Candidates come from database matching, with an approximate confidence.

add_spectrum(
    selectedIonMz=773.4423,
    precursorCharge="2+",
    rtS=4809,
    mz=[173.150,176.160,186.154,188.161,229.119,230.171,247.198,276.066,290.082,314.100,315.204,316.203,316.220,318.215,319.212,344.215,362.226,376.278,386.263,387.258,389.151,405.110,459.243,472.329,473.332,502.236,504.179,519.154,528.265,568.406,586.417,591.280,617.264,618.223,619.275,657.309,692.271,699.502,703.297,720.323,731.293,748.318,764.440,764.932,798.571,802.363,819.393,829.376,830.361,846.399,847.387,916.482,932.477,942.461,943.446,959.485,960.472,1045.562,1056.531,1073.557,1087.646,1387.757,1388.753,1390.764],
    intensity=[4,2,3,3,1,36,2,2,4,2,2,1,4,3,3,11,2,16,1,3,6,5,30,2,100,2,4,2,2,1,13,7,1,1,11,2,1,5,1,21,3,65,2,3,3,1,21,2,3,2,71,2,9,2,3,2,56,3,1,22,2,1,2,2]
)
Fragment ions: EV internal at 229.12 | cleaved tag at 230.17 | DC(+57.02) internal at 276.07 | C(+57.02)E internal at 290.08 | a1 at 316.22 | b1 at 344.22 | y1 at 376.28 | C(+57.02)EV internal at 389.15 | DC(+57.02)E internal at 405.11 | b2 at 459.24 | y2 at 473.33 | C(+57.02)EVI internal at 502.24 | DC(+57.02)EV internal at 504.18 | y3-18 at 568.41 | y3 at 586.42 | a3 at 591.28 | b3 at 619.28 | y4 at 699.50 | a4 at 720.32 | b4-17 at 731.29 | b4 at 748.32 | precursor-18(2+) at 764.44 | precursor-17(2+) at 764.93 | y5 at 798.57 | a5 at 819.39 | b5-18 at 829.38 | b5-17 at 830.36 | b5 at 847.39 | a6 at 932.48 | b6-18 at 942.46 | b6-17 at 943.45 | b6 at 960.47 | a7 at 1045.56 | b7-17 at 1056.53 | b7 at 1073.56 | y7 at 1087.65
Interpretation: (+229.16)-NDC(+57.02)EVIIPK(+229.16) 0.99
PTMs: a TMT 6/10/11-plex tag on the N-terminus, carbamidomethylation on C3 and a TMT 6/10/11-plex tag on K9; Molecular formula: C62[13C]8H118N14[15N]2O20S; Theoretical neutral mass: 1544.8638 Da; Intensity explained: 91%; Backbone bonds with an ion: 8 of 8; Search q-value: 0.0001; Source protein: Glycolate oxidase iron-sulfur subunit (Dhaf_4384, B8FVI7); Protein's organism: Desulfitobacterium hafniense; Precursor neutral mass: 1544.870 Da; Stretches of unproven order: none

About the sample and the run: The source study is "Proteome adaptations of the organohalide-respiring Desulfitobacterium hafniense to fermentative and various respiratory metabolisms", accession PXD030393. Origin (species): Desulfitobacterium hafniense DCB-2. The sample: strain: DCB-2; material: cells; extract: OFF-Gel peptide fraction; fraction: 01. The sample was digested using trypsin. Fragment spectra were generated by HCD and measured on Orbitrap Fusion Lumos.